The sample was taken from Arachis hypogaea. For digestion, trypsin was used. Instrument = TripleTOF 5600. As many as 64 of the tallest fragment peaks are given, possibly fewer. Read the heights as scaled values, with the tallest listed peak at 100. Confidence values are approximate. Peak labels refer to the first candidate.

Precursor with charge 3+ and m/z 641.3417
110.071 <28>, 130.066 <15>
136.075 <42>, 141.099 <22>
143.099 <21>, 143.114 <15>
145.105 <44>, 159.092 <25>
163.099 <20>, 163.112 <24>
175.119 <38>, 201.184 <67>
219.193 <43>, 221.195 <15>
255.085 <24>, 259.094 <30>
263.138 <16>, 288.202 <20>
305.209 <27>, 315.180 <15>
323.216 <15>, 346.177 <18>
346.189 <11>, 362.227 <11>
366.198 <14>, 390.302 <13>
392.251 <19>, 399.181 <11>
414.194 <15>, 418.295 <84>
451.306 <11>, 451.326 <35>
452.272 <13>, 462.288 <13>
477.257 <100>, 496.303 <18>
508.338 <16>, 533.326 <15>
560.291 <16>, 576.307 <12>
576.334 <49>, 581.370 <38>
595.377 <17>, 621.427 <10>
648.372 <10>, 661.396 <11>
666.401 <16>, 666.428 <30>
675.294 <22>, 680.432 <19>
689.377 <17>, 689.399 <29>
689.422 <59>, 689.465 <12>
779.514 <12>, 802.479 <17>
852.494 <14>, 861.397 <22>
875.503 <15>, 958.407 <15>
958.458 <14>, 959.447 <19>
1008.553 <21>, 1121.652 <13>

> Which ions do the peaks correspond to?
y1 at 175.12; y3 at 346.19; y5 at 560.29; y6 at 675.29; y7 at 861.40; y8 at 958.46; b1 at 418.30; b2 at 581.37; b3 at 680.43; a1 at 390.30; immonium Y at 136.08; immonium W at 159.09

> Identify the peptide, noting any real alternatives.
  [+304.2054]-IYVGNLPWDVDNGR (confidence 0.99)
Likely co-fragmented peptide: [+304.2054]-GDVLIIDNLAVLHAR (3+), giving y4 at 496.30; b3 at 576.33; b4 at 689.42; y10 at 1121.65